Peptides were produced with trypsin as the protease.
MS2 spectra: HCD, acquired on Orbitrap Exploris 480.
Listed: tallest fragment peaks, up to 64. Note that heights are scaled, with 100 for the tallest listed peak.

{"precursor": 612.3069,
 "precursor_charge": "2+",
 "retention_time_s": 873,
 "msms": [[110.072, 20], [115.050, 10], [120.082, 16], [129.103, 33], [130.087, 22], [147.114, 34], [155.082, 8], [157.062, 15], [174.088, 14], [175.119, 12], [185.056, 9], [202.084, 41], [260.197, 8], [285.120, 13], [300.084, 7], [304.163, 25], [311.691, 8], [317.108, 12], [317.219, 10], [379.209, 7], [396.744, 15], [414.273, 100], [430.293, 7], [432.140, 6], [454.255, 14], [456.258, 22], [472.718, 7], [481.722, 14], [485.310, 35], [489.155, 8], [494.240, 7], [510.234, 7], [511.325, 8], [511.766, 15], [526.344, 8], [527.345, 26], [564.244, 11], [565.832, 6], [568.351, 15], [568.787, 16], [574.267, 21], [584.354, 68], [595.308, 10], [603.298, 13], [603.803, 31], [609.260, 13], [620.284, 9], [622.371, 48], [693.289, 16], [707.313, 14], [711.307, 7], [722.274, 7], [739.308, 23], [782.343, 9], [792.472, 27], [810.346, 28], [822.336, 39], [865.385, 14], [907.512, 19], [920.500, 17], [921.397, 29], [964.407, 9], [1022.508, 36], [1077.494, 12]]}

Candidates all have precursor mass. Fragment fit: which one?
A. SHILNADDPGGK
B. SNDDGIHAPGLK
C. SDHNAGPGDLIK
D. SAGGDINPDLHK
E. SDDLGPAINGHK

The answer is B. The b and y ion matches total 3 for A, 22 for B, 5 for C, 3 for D and 3 for E.

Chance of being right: 0.99
What each peak is: 110.072 immonium H, 129.103 y1-H2O, 130.087 y1-NH3, 147.114 y1, 155.082 int PG, 174.088 a2, 185.056 b2-NH3, 202.084 b2, 260.197 y2, 300.084 b3-NH3, 311.691 y6²⁺, 317.108 b3, 317.219 y3, 379.209 int GIHA, 396.744 y8²⁺, 414.273 y4, 432.140 b4, 454.255 y9²⁺, 485.310 y5, 489.155 b5, 511.766 y10²⁺, 568.787 y11²⁺, 603.298 p-H2O²⁺, 622.371 y6, 711.307 a7, 722.274 b7-NH3, 739.308 b7, 782.343 a8, 792.472 y8, 810.346 b8, 907.512 y9, 964.407 b10, 1022.508 y10, 1077.494 b11